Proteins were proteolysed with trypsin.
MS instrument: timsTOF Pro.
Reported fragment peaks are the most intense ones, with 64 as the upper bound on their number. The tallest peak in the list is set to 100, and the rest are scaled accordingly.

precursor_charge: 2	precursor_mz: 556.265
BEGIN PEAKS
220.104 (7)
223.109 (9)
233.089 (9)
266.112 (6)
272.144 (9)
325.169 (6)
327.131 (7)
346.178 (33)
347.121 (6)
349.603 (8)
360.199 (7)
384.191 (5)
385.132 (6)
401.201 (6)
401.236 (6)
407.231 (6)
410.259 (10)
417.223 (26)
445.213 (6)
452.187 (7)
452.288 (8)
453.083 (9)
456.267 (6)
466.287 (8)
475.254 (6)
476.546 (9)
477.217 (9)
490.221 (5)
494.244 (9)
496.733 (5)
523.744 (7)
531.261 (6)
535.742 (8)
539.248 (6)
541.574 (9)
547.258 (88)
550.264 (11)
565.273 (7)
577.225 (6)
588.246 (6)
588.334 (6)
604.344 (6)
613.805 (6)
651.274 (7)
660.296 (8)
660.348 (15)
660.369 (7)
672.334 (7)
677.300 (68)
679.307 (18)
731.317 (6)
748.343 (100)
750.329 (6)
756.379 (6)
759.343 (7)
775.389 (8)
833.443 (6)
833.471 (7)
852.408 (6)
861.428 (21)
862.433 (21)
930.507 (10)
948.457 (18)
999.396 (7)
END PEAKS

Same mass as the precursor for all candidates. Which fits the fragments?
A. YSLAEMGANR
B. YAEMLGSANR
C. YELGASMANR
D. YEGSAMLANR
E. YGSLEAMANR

It is A, YSLAEMGANR.

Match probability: 0.99
Ions assigned:
* 223.109 = a2
* 233.089 = b2-H2O
* 346.178 = b3-H2O
* 360.199 = y3
* 401.201 = int. SLAE
* 417.223 = y4
* 445.213 = int. LAEM
* 547.258 = prec-H2O^2
* 677.300 = y6
* 731.317 = y7-NH3
* 748.343 = y7
* 861.428 = y8
* 862.433 = y8 isotope
* 948.457 = y9